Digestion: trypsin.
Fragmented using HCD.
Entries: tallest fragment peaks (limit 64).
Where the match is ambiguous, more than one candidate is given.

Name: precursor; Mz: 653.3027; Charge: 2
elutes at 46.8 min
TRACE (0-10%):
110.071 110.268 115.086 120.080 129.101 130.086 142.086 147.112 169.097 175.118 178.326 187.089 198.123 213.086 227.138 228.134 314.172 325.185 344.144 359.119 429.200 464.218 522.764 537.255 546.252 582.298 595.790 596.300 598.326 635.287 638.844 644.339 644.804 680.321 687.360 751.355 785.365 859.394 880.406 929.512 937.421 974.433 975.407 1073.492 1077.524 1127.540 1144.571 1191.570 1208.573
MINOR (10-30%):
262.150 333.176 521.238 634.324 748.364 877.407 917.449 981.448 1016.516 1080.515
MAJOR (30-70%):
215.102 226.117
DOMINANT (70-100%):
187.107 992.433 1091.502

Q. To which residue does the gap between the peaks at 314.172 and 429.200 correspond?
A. The gap is 115.028, which matches aspartate (D), residue mass 115.027.

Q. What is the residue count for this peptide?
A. 12 residues.

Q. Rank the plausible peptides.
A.
* DVVDENLGMGEK [99%]

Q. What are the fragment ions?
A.
y1 +K 147.11
y3 +GE 333.18
y4 +M 464.22
y5 +G 521.24
y6 +L 634.32
y7 +N 748.36
y8 +E 877.41
y9 +D 992.43
y10 +V 1091.50
y10(2+) 546.25
y11(2+) +V 595.79
b2 +DV 215.10
b3 +V 314.17
b4 +D 429.20
b7 +ENL 785.37
y1-H2O 129.10
y1-NH3 130.09
y8-H2O 859.39
y9-H2O 974.43
y9-NH3 975.41
y10-H2O 1073.49
y10-H2O(2+) 537.26
a2 187.11
int. NL 228.13
int. VDE 344.14
int. DEN 359.12